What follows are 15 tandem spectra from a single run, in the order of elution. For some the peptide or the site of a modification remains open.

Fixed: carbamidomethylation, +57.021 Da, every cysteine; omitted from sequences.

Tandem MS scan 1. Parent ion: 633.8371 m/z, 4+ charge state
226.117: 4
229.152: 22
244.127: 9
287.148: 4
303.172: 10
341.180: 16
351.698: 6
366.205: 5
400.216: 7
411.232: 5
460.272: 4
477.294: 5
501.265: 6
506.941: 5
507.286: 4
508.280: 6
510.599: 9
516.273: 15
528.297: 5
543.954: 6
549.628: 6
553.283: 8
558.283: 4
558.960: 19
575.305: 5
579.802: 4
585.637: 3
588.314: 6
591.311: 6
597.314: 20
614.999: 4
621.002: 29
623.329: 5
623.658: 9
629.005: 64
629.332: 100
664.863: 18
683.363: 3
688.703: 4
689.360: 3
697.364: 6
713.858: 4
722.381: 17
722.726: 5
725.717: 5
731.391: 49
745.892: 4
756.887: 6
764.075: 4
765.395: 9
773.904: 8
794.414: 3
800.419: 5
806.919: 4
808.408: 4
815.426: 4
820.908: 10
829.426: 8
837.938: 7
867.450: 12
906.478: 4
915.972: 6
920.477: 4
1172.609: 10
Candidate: KPQGPPPPPQGGRPHRPPQGQPPQ
Probability: 90%
Lower-ranked matches: none found
Mods: none
Calculated monoisotopic mass: 2531.3258 Da
Explained intensity: 35%
Protein match: Basic salivary proline-rich protein 3 (PRB3, Q04118)
Location: 328-351
What each peak is:
226.117 y(2)-18
244.127 y(2)
303.172 b(6)^2
341.180 y(3)
351.698 b(7)^2
411.232 b(4)
508.280 b(5)
588.314 b(6)-17
629.332 parent-18^4
688.703 b(20)^3
689.360 y(12)-17^2
731.391 b(21)^3
867.450 y(16)^2
915.972 y(17)^2

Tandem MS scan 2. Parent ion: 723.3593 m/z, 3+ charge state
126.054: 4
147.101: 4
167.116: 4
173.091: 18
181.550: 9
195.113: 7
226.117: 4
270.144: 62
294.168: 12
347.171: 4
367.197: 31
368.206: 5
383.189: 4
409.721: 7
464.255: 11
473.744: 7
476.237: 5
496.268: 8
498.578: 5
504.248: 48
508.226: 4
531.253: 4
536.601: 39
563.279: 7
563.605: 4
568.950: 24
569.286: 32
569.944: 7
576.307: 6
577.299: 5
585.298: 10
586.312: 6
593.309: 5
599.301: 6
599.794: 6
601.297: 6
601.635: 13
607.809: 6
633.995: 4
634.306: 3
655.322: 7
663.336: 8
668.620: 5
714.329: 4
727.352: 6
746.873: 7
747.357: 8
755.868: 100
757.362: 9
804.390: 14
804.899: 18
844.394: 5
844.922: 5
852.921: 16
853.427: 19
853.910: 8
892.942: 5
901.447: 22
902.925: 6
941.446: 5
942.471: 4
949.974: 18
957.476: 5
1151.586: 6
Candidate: GRPQGPPQQGGHQQGPPPPPPG
Probability: 99%
Lower-ranked matches: none found
Mods: none
Calculated monoisotopic mass: 2167.0671 Da
Explained intensity: 52%
Protein match: Salivary acidic proline-rich phosphoprotein 1/2 (PRH1, P02810)
Location: 123-144
What each peak is:
167.116 int. PP-28
173.091 y(2)
195.113 int. PP
270.144 y(3)
367.197 y(4)
409.721 b(8)^2
464.255 y(5)
473.744 b(9)^2
496.268 b(5)
593.309 b(6)
599.301 b(12)^2
663.336 b(13)^2
727.352 b(14)^2
746.873 b(15)-18^2
747.357 b(15)-17^2
755.868 b(15)^2
804.390 b(16)^2
844.394 b(17)-17^2
852.921 b(17)^2
853.427 b(17)^2 iso1
892.942 b(18)-17^2
901.447 b(18)^2
941.446 b(19)-17^2
949.974 b(19)^2

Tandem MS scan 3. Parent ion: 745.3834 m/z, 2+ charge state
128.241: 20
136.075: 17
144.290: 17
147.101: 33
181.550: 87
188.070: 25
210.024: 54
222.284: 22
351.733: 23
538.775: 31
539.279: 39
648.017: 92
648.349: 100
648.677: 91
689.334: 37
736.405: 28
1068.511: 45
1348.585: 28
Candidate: PRAPEPEDVAVPGGV
Probability: 60%
Lower-ranked matches: none found
What each peak is:
648.349 b(6)
1068.511 y(11)

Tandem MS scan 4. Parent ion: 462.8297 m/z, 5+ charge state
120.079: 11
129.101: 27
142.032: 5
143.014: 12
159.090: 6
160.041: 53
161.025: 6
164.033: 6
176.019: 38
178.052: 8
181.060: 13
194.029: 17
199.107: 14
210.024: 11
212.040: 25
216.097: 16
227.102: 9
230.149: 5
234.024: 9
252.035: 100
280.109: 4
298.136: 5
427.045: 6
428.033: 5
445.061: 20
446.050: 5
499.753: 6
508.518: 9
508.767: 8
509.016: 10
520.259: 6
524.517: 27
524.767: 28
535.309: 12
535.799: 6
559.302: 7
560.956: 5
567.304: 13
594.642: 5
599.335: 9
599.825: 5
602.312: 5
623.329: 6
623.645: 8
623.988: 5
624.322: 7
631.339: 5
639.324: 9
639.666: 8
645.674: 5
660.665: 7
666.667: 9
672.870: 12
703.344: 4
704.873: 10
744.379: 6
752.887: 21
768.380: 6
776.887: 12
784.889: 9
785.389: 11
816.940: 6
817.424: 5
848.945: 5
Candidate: SQPEATKCFQWQRNM(ox)RKV
Probability: 90%
Lower-ranked matches: none found
Mods: oxidation on M15
Calculated monoisotopic mass: 2309.1157 Da
Explained intensity: 21%
Protein match: Lactotransferrin (LTF, P02788)
Location: 31-48
What each peak is:
120.079 immonium F
159.090 immonium W
216.097 b(2)
535.309 y(8)-64^2
567.304 y(8)^2
599.335 y(9)-64^2
623.645 y(14)^3
631.339 y(9)^2
666.667 y(15)^3
672.870 y(10)-64^2
704.873 y(10)^2
752.887 y(11)-64^2
784.889 y(11)^2
785.389 y(11)^2 iso1
816.940 y(12)-64^2
848.945 y(12)^2

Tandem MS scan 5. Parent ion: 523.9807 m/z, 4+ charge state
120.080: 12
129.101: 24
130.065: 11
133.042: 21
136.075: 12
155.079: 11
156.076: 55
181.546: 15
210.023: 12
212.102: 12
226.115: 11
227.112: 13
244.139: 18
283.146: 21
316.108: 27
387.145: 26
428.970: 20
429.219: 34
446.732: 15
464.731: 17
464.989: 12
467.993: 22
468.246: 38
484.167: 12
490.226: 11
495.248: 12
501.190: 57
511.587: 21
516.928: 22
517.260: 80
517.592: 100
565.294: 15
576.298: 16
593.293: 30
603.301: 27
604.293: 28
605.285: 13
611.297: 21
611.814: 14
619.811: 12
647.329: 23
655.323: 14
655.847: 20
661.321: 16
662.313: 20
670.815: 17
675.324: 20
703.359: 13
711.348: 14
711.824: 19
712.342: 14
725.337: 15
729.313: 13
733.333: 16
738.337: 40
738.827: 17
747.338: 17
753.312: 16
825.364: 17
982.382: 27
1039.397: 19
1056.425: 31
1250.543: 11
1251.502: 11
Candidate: SRYWCNDGKTPGAVNACH
Probability: 99%
Lower-ranked matches: none found
Mods: only the fixed ones
Calculated monoisotopic mass: 2091.9003 Da
Explained intensity: 35%
Protein match: Lysozyme C (LYZ, P61626)
Location: 79-96
What each peak is:
133.042 immonium C(cam)
136.075 immonium Y
156.076 y(1)
227.112 b(2)-17
244.139 b(2)
316.108 y(2)
387.145 y(3)
484.167 y(4)-17
501.190 y(4)
593.293 b(4)
670.815 y(13)^2
711.824 b(12)^2
738.337 b(13)-18^2
738.827 b(13)-17^2
747.338 b(13)^2
753.312 b(5)
825.364 y(8)
982.382 b(7)
1039.397 b(8)
1250.543 b(10)-18
1251.502 b(10)-17

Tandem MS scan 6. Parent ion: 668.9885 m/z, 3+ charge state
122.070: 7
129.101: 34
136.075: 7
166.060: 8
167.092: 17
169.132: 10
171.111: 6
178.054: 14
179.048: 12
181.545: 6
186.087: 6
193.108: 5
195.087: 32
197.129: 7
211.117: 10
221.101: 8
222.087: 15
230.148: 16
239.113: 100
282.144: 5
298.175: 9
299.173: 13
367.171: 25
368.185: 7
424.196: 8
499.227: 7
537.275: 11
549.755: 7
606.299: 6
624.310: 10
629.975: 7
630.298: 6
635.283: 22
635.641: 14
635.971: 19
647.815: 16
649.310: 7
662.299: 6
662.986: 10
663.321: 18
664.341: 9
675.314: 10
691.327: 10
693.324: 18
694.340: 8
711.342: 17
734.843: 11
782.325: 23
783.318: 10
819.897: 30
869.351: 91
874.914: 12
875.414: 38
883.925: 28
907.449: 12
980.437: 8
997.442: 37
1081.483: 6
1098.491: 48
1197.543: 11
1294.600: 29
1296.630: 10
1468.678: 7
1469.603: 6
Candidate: THQGLSSPVTKSFNRGEC
Probability: 99%
Lower-ranked matches: none found
Mods: only the fixed ones
Calculated monoisotopic mass: 2003.9483 Da
Explained intensity: 70%
What each peak is:
169.132 int. PV-28
171.111 int. GL
179.048 y(1)
186.087 int. QG
197.129 int. PV
211.117 a(2)
221.101 b(2)-18
230.148 int. TK
239.113 b(2)
298.175 int. PVT
367.171 b(3)
424.196 b(4)
499.227 y(8)^2
537.275 b(5)
549.755 y(9)^2
606.299 b(6)-18
624.310 b(6)
647.815 y(11)^2
662.986 parent-18^3
663.321 parent-17^3
691.327 y(12)^2
693.324 b(7)-18
711.342 b(7)
734.843 y(13)^2
782.325 y(6)
819.897 y(15)^2
869.351 y(7)
874.914 y(16)-18^2
875.414 y(16)-17^2
883.925 y(16)^2
907.449 b(9)
980.437 y(8)-17
997.442 y(8)
1081.483 y(9)-17
1098.491 y(9)
1294.600 y(11)
1468.678 y(13)

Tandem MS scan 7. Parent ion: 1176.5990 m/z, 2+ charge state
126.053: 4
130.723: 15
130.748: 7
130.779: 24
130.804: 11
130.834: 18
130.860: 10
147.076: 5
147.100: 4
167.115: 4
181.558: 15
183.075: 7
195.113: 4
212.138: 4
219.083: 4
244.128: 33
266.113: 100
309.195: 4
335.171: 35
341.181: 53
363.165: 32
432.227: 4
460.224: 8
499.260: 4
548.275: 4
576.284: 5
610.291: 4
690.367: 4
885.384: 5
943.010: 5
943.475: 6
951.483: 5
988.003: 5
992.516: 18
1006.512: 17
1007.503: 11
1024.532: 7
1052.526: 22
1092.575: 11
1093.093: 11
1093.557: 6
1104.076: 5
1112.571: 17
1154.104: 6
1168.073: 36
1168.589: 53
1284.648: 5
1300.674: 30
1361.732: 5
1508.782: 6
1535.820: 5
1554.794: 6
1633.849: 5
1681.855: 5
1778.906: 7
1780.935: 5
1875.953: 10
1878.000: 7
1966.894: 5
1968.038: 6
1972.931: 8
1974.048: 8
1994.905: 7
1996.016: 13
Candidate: (pyro)-QGPPPPPQGGRPPRPAQGQQPPQ
Probability: 90%
Lower-ranked matches: none found
Mods: cyclisation to pyroglutamate on the N-terminus
Calculated monoisotopic mass: 2351.1883 Da
Explained intensity: 48%
Protein match: Basic salivary proline-rich protein 4 (PRB4, P10163)
Location: 288-310
What each peak is:
147.076 y(1)
195.113 int. PP
244.128 y(2)
266.113 b(3)
335.171 a(4)
341.181 y(3)
363.165 b(4)
610.291 int. PAQGQQ
1006.512 b(20)^2
1024.532 a(11)
1052.526 b(11)
1092.575 y(21)^2
1112.571 y(22)-17^2
1300.674 y(12)
1681.855 b(17)-17
1778.906 y(17)-17
1875.953 y(18)-17

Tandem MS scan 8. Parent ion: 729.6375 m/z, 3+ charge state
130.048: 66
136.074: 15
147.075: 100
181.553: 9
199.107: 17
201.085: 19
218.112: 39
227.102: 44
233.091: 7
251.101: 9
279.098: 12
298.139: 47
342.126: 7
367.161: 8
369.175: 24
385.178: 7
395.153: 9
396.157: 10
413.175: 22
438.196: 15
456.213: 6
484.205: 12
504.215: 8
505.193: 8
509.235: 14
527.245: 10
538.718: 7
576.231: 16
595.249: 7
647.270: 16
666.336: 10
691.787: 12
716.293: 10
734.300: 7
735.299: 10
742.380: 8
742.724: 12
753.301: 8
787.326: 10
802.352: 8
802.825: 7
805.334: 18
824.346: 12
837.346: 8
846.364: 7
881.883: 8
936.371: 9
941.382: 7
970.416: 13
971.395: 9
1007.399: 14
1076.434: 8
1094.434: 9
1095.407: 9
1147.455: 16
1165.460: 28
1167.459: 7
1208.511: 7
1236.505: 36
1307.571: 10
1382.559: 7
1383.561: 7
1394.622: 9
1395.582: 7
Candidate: YDPEAASAPGSGNPCHEASAAQ
Probability: 90%
Lower-ranked matches: none found
Mods: only the fixed ones
Calculated monoisotopic mass: 2185.8971 Da
Explained intensity: 58%
Protein match: Dermcidin (DCD, P81605)
Location: 20-41
What each peak is:
130.048 y(1)-17
136.074 immonium Y
147.075 y(1)
199.107 int. PE-28
201.085 y(2)-17
218.112 y(2)
227.102 int. PE
251.101 a(2)
279.098 b(2)
298.139 int. PEA
369.175 int. PEAA
413.175 int. PGSGN
505.193 b(4)
527.245 int. PEAASA
576.231 b(5)
647.270 b(6)
691.787 y(14)^2
716.293 b(7)-18
734.300 b(7)
787.326 b(8)-18
805.334 b(8)
941.382 b(10)-18
970.416 y(9)
1382.559 y(14)
1383.561 y(14) iso1

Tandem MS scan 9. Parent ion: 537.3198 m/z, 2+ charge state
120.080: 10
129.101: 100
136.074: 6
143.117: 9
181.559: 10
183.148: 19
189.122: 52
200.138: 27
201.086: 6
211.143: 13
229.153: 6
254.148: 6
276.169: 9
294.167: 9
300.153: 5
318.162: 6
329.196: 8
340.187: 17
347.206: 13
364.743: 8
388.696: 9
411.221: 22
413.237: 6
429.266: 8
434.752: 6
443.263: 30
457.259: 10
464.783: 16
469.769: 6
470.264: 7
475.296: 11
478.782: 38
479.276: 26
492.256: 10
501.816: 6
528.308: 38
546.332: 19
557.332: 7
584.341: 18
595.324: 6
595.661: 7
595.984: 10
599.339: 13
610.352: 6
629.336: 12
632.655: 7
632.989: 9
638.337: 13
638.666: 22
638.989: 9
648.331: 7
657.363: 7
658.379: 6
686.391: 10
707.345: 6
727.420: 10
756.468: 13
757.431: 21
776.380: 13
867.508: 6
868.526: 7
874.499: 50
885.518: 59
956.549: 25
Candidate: AKFKAPLEAV
Probability: 99%
Lower-ranked matches: none found
Mods: none
Calculated monoisotopic mass: 1072.6281 Da
Explained intensity: 55%
Protein match: Secretoglobin family 1D member 1 (SCGB1D1, O95968)
Location: 47-56
What each peak is:
120.080 immonium F
183.148 int. PL-28
189.122 y(2)
200.138 b(2)
201.086 int. EA
211.143 int. PL
276.169 int. KF
300.153 y(3)-18
318.162 y(3)
329.196 b(3)-18
340.187 int. PLE
347.206 b(3)
411.221 int. APLE
413.237 y(4)-18
434.752 b(8)-17^2
443.263 b(8)^2
469.769 b(9)-18^2
470.264 b(9)-17^2
475.296 b(4)
478.782 b(9)^2
528.308 y(5)
546.332 b(5)
599.339 y(6)
727.420 y(7)
756.468 b(7)
867.508 b(8)-18
874.499 y(8)
885.518 b(8)
956.549 b(9)

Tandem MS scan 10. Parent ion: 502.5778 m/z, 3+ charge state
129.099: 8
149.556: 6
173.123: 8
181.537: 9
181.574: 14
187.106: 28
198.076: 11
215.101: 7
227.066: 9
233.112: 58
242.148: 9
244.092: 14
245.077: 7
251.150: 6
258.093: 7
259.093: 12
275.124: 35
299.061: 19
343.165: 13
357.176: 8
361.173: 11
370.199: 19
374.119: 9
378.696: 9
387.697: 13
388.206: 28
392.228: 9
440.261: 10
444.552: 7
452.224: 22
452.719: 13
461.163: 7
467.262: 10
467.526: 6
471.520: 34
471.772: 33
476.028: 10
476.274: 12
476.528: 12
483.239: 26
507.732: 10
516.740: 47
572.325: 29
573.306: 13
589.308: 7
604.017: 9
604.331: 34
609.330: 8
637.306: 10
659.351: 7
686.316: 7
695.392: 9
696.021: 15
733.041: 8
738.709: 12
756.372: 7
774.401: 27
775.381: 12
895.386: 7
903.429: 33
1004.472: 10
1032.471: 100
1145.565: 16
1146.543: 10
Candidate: HHLLASDEEIQDV
Probability: 99%
Lower-ranked matches: none found
Mods: none
Calculated monoisotopic mass: 1504.7158 Da
Explained intensity: 57%
What each peak is:
215.101 y(2)-18
227.066 int. DE-18
233.112 y(2)
242.148 b(4)-18^2
244.092 int. QD
245.077 int. DE
251.150 b(4)^2
259.093 int. EE
275.124 b(2)
343.165 y(3)-18
357.176 int. IQD
361.173 y(3)
370.199 b(3)-18
374.119 int. DEE
378.696 b(7)-18^2
387.697 b(7)^2
388.206 b(3)
452.224 b(8)^2
507.732 b(9)-18^2
516.740 b(9)^2
572.325 b(5)
637.306 b(11)^2
659.351 b(6)
686.316 b(12)-17^2
756.372 b(7)-18
774.401 b(7)
903.429 b(8)
1004.472 a(9)
1032.471 b(9)
1145.565 b(10)

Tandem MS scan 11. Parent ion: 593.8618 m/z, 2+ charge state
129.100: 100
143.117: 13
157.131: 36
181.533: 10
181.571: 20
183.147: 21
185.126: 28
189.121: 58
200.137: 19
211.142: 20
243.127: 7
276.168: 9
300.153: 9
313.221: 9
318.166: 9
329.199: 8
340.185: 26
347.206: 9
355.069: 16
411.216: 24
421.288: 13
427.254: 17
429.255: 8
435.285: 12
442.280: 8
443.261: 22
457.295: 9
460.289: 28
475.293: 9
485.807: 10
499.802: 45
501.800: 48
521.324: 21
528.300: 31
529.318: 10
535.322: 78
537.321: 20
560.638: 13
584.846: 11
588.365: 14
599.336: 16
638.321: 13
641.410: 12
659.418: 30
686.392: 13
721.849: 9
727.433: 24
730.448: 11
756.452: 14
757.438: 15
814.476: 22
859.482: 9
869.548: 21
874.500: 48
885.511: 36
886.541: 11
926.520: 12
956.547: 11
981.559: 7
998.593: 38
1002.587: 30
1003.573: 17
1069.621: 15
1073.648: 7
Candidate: LAKFKAPLEAV
Probability: 99%
Lower-ranked matches: none found
Mods: none
Calculated monoisotopic mass: 1185.7121 Da
Explained intensity: 61%
Protein match: Secretoglobin family 1D member 1 (SCGB1D1, O95968)
Location: 46-56
What each peak is:
157.131 a(2)
183.147 int. PL-28
185.126 b(2)
189.121 y(2)
200.137 int. AK
211.142 int. PL
276.168 int. KF
300.153 y(3)-18
313.221 b(3)
318.166 y(3)
340.185 int. PLE
347.206 int. AKF
435.285 b(8)^2
442.280 b(4)-18
443.261 b(4)-17
460.289 b(4)
499.802 b(9)^2
501.800 y(9)^2
528.300 y(5)
535.322 b(10)^2
537.321 y(10)^2
584.846 parent-18^2
599.336 y(6)
641.410 b(6)-18
659.418 b(6)
727.433 y(7)
869.548 b(8)
874.500 y(8)
981.559 b(9)-17
998.593 b(9)
1002.587 y(9)
1069.621 b(10)
1073.648 y(10)

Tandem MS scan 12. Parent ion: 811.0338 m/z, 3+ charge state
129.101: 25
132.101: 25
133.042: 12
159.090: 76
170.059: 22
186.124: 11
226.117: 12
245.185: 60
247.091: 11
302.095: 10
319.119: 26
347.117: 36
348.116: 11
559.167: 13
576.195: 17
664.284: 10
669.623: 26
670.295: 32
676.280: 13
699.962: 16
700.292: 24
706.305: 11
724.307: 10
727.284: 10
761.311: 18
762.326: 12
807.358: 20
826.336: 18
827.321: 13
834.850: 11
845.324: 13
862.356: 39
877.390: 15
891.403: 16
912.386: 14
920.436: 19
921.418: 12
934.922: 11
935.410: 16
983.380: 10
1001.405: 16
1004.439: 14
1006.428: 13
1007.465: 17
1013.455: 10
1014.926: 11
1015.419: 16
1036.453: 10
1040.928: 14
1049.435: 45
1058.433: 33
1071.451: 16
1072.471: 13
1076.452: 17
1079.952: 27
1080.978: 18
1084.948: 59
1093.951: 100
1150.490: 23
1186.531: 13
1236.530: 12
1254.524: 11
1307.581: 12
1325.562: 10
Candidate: WCNDGKTPGAVNACHLSCSALL
Probability: 99%
Lower-ranked matches: none found
Mods: only the fixed ones
Calculated monoisotopic mass: 2430.0879 Da
Explained intensity: 54%
Protein match: Lysozyme C (LYZ, P61626)
Location: 82-103
What each peak is:
132.101 y(1)
133.042 immonium C(cam)
159.090 immonium W
186.124 int. GK
226.117 int. PGA
245.185 y(2)
319.119 a(2)
347.117 b(2)
559.167 b(4)-17
576.195 b(4)
761.311 b(6)
826.336 b(15)-17^2
834.850 b(15)^2
845.324 b(7)-17
862.356 b(7)
891.403 b(16)^2
934.922 b(17)^2
1006.428 b(18)-17^2
1014.926 b(18)^2
1049.435 b(19)-18^2
1058.433 b(19)^2
1084.948 b(20)-18^2
1093.951 b(20)^2
1150.490 b(21)^2
1186.531 b(11)

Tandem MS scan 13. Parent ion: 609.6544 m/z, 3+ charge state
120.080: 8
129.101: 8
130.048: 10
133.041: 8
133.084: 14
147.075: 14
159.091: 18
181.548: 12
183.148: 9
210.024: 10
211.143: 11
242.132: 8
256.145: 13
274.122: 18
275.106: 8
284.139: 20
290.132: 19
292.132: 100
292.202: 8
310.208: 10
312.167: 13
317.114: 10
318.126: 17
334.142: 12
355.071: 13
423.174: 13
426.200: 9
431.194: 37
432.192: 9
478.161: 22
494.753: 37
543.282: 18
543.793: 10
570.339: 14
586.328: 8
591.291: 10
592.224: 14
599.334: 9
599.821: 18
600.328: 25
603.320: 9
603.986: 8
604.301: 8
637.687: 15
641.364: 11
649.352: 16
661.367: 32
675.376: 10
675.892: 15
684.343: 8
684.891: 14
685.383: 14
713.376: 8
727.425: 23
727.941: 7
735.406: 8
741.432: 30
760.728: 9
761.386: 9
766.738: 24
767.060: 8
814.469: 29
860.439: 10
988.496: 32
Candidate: HVQHSSLAQPLVVPWE
Probability: 90%
Lower-ranked matches: none found
Mods: none
Calculated monoisotopic mass: 1825.9475 Da
Explained intensity: 24%
Protein match: Zinc-alpha-2-glycoprotein (AZGP1, P25311)
Location: 281-296
What each peak is:
130.048 y(1)-18
159.091 immonium W
334.142 y(2)
431.194 y(3)
494.753 b(9)^2
543.282 b(10)^2
599.821 b(11)^2
600.328 b(11)^2 iso1
603.986 parent-17^3
649.352 b(12)^2
860.439 b(8)
988.496 b(9)

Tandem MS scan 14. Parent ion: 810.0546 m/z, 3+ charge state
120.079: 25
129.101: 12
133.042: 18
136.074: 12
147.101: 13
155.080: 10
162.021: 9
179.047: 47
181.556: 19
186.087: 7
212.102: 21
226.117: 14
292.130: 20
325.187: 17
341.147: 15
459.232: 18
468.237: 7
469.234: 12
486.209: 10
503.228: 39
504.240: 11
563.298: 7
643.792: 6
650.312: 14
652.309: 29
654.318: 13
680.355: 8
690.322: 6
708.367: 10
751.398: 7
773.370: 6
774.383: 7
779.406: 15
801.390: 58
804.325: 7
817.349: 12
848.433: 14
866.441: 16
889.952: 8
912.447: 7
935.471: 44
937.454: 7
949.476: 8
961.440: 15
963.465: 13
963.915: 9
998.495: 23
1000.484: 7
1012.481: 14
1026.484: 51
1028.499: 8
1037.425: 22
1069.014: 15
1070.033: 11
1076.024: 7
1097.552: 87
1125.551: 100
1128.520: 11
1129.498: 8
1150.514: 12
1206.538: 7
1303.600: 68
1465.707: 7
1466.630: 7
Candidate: VARFFSASCVPGADKGQFPNLC
Probability: 90%
Lower-ranked matches: none found
Mods: only the fixed ones
Calculated monoisotopic mass: 2427.1464 Da
Explained intensity: 58%
Protein match: Lactotransferrin (LTF, P02788)
Location: 168-189
What each peak is:
120.079 immonium F
133.042 immonium C(cam)
155.080 int. PG
179.047 y(1)
186.087 int. GQ
212.102 int. PN
226.117 int. PGA
292.130 y(2)
325.187 int. PNL
486.209 y(4)-17
503.228 y(4)
643.792 y(12)-17^2
652.309 y(12)^2
708.367 b(6)
779.406 b(7)
848.433 b(8)-18
866.441 b(8)
889.952 b(17)^2
963.465 y(8)
1026.484 b(9)
1069.014 b(20)^2
1097.552 a(10)
1125.551 b(10)
1206.538 y(11)
1303.600 y(12)
1465.707 b(14)

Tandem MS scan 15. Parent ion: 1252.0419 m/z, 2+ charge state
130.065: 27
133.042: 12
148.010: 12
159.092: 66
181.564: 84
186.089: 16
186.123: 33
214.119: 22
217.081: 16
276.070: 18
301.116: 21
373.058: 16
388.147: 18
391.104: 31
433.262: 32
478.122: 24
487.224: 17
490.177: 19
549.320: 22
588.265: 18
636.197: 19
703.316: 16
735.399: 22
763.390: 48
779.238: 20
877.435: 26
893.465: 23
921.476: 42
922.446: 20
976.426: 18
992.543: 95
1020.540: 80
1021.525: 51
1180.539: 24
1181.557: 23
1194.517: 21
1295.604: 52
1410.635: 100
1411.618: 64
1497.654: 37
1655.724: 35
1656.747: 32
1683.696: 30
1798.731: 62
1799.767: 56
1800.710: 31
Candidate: LYRGSWGTVCDDSWDTSDANVV
Probability: 90%
Lower-ranked matches: none found
Mods: only the fixed ones
Calculated monoisotopic mass: 2502.0758 Da
Explained intensity: 48%
Protein match: Scavenger receptor cysteine-rich domain-containing protein DMBT1 (DMBT1, Q9UGM3)
What each peak is:
159.092 immonium W
301.116 int. DAN
388.147 int. SDAN
433.262 b(3)
735.399 a(6)
763.390 b(6)
893.465 a(8)
921.476 b(8)
992.543 a(9)
1020.540 b(9)
1180.539 b(10)
1295.604 b(11)
1410.635 b(12)
1497.654 b(13)
1683.696 b(14)
1798.731 b(15)

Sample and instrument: The sample analysed here came from Homo sapiens. Sample details: material: tear fluid; extract: endogenous peptides (10 kDa filtrate). Enzyme field: none; sample not digested. Spectra from Orbitrap Eclipse, fragmentation method HCD.